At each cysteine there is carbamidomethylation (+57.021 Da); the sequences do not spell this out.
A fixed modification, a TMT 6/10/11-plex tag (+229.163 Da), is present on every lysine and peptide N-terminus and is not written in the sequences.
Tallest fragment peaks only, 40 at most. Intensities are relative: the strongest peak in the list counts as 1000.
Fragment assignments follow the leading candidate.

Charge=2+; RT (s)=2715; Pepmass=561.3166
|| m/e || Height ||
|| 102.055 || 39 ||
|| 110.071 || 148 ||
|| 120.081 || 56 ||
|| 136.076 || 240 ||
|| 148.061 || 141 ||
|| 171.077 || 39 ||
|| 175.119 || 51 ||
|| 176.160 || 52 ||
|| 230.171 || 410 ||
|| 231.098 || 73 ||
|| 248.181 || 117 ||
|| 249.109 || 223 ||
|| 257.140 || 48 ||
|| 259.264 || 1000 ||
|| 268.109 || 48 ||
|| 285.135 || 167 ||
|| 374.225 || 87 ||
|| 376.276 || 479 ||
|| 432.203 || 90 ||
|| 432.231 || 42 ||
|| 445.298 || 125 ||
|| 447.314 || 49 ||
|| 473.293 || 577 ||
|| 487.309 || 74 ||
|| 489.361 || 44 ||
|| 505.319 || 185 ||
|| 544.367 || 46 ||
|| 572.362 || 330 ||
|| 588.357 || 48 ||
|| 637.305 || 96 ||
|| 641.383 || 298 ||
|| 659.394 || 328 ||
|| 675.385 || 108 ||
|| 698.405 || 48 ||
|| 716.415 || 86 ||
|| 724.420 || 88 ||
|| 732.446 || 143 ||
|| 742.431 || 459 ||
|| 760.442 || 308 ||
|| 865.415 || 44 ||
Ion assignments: 102.055 -> imm(E), 148.061 -> y1, 230.171 -> intact tag, 231.098 -> y2-H2O, 249.109 -> y2, 374.225 -> b2, 445.298 -> a3, 473.293 -> b3, 544.367 -> a4, 572.362 -> b4, 641.383 -> b5-H2O, 659.394 -> b5, 732.446 -> a6, 742.431 -> b6-H2O, 760.442 -> b6
Call: SGVVSTITE
Reliability: secure, 99%
Not ruled out: nothing close
Mods: only the fixed ones
Theoretical neutral mass: 1120.6179 Da
Mass error: +0.7 ppm
Share of listed intensity explained: 51%
Species: Bacillus subtilis
Measured neutral mass: 1120.619 Da
Peptide ends: one end was not made by the enzyme

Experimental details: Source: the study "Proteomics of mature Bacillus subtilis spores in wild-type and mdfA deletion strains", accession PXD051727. Sampled organism(s): Bacillus subtilis PY79. The sample: strain: PY79; material: mature spores; extract: high pH reversed-phase peptide fraction; fraction: 2. For digestion, trypsin was used. Instrument = Orbitrap Fusion.